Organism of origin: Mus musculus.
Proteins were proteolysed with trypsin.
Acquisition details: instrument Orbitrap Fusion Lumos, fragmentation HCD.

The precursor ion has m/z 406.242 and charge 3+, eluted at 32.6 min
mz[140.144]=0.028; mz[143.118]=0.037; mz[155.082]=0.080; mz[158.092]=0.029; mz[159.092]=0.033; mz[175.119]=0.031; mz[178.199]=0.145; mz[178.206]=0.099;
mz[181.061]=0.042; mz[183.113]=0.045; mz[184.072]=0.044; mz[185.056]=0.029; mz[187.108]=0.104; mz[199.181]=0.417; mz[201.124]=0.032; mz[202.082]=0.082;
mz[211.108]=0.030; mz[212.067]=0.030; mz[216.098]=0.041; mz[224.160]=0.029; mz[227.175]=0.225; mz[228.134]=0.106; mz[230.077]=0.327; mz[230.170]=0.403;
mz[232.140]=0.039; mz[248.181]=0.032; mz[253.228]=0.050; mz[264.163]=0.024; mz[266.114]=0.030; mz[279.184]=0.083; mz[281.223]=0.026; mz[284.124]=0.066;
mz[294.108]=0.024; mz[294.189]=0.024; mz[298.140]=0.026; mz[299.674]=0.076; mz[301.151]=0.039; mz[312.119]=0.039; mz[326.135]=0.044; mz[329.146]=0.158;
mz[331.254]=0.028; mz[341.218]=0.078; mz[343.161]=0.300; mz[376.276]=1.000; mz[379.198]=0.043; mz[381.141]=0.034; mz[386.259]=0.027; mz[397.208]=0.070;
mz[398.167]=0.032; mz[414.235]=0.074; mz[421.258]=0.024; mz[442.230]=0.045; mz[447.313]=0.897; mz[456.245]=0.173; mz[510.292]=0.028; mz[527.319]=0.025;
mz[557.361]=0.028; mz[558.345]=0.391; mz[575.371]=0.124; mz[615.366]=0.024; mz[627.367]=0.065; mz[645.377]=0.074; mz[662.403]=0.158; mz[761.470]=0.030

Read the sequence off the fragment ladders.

The precursor's neutral mass is 1215.704 Da, given m/z 406.242 and charge 3+.

y ladder (C-terminus first), start = water + proton (19.018):
y1 376.276: +357.258 = K(+229.16)
y2 447.313: +71.037 = A
y3 575.371: +128.058 = Q
y4 662.403: +87.032 = S
y5 761.470: +99.067 = V
End of the y ladder to MH+: 455.24 = an unread stretch

b fragments, read from the N-terminus, starting with one proton (1.007):
b2 227.175: +226.168 = tentatively L/I + L/I
b3 341.218: +114.043 = N
b4 456.245: +115.027 = D

These singly charged ions give only part of the sequence: {226.168}NDVSQAK[+229.1629].

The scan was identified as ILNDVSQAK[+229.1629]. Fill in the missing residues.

IL weighs 226.168, for the gap of 226.168.
The peptide's calculated mass is 1215.703 Da.

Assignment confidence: very strong
Peak annotations: 376.276 [y1], 447.313 [y2], 224.160 [y2 2+], 575.371 [y3], 662.403 [y4], 761.470 [y5], 227.175 [b2], 341.218 [b3], 456.245 [b4], 557.361 [y3-H2O], 558.345 [y3-NH3], 645.377 [y4-NH3], 199.181 [a2], 187.108 [internal-VS], 202.082 [internal-ND-CO], 216.098 [internal-SQ], 228.134 [internal-LN], 230.077 [internal-ND], 329.146 [internal-NDV], 343.161 [internal-LND], 442.230 [internal-LNDV], 230.170 [intact tag]